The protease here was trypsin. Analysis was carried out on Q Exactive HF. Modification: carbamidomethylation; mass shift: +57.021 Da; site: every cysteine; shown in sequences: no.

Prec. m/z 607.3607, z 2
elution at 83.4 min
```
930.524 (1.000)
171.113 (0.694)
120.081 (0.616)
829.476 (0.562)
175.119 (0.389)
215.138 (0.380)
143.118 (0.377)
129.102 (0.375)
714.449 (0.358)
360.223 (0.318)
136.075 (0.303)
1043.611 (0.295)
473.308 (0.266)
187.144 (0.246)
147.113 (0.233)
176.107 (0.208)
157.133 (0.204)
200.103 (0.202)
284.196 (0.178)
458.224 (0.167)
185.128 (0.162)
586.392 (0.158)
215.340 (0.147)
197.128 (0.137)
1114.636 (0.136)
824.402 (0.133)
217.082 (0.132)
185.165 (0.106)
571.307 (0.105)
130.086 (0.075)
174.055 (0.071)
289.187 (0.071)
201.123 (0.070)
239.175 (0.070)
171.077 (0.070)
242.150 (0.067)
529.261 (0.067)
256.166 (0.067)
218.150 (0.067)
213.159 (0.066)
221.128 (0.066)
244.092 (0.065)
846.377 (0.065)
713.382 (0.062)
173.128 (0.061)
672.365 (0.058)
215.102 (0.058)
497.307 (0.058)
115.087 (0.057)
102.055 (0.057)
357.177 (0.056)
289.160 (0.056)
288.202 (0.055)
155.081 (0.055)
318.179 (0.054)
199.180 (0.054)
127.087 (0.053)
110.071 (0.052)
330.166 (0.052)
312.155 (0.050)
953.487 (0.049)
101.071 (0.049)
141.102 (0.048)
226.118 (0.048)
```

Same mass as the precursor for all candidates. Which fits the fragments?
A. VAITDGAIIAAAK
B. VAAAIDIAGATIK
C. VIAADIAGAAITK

Answer A: VAITDGAIIAAAK. Matched b and y ions stand at 13 for A, 5 for B and 5 for C.

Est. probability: 0.99
Fragment ions: {"y1-18": 129.102, "y1-17": 130.086, "a2": 143.118, "y1": 147.113, "internal AI-28": 157.133, "b2": 171.113, "internal AI": 185.128, "internal IT-28": 187.144, "internal IT-18": 197.128, "y2-17": 201.123, "internal IT": 215.138, "internal TD": 217.082, "y2": 218.150, "internal GAI": 242.150, "internal DGA": 244.092, "internal IAA": 256.166, "b3": 284.196, "y3": 289.187, "internal ITD-18": 312.155, "internal ITD": 330.166, "internal DGAI": 357.177, "y4": 360.223, "y5": 473.308, "y6": 586.392, "y8": 714.449, "y9": 829.476, "y10": 930.524, "y11": 1043.611, "y12": 1114.636}